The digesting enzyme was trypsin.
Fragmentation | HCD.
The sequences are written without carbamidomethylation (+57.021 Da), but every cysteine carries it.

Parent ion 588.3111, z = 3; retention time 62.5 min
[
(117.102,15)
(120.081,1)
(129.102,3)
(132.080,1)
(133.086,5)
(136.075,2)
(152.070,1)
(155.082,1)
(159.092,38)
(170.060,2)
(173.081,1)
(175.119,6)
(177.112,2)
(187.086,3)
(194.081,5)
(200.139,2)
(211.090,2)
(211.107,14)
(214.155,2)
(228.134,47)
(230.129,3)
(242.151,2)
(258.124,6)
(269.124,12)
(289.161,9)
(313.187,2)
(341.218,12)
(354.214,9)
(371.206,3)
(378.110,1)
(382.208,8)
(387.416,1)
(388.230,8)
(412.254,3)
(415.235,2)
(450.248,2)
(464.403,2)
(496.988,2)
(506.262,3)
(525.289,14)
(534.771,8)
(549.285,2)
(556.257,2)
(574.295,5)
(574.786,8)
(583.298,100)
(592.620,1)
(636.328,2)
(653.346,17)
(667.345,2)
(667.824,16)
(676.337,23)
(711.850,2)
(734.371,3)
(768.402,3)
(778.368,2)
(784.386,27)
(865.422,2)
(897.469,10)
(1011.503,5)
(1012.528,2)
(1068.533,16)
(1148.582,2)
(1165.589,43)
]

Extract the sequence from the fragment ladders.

The precursor ion at m/z 588.3111 carries charge 3+, so its neutral mass is 1761.911 Da.

y ions read from the C-terminal end; the starting point is water plus a proton (19.018):
y1 175.119: +156.101 = R
y2 289.161: +114.042 = N
y3 388.230: +99.069 = V
y4 525.289: +137.059 = H
y5 653.346: +128.057 = Q
y6 784.386: +131.040 = M
y7 897.469: +113.083 = L/I
y8 1011.503: +114.034 = N
y9 1068.533: +57.030 = G
y10 1165.589: +97.056 = P
Taking the last y ion from MH+ leaves 597.33 = unidentified residues

b series, N-terminal residue first, counted from a proton (1.007):
b2 228.134: +227.127 = a gap, perhaps A + R, or L/I + N, or Q + V
b3 341.218: +113.084 = L/I
b4 412.254: +71.036 = A

Between the cleavages of b 412.254 and y 1165.589, by the precursor mass: 186.08 = W

Putting the steps together: [227.127]LAWPGNLMQHVNR. This is not a full sequence. Mass does not tell L from I, so L stands for either.

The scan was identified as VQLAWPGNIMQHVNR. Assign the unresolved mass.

227.127 = VQ (calculated 227.127)
Peptide mass: 1761.910 Da (calculated).

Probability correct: 0.99
Ion assignments: 155.082 (PG internal), 159.092 (immonium W), 175.119 (y1), 200.139 (a2), 211.107 (b2-NH3), 214.155 (QL-CO internal), 228.134 (b2), 230.129 (AW-CO internal), 242.151 (QL internal), 258.124 (AW internal), 269.124 (PGN internal), 289.161 (y2), 313.187 (QLA internal), 341.218 (b3), 371.206 (y3-NH3), 382.208 (PGNI internal), 388.230 (y3), 412.254 (b4), 506.262 (y8++), 525.289 (y4), 534.771 (y9++), 574.786 (y10-NH3++), 583.298 (y10++), 636.328 (y5-NH3), 653.346 (y5), 667.824 (y11-NH3++), 676.337 (y11++), 711.850 (y12++), 768.402 (y13++), 784.386 (y6), 897.469 (y7), 1011.503 (y8), 1068.533 (y9), 1165.589 (y10)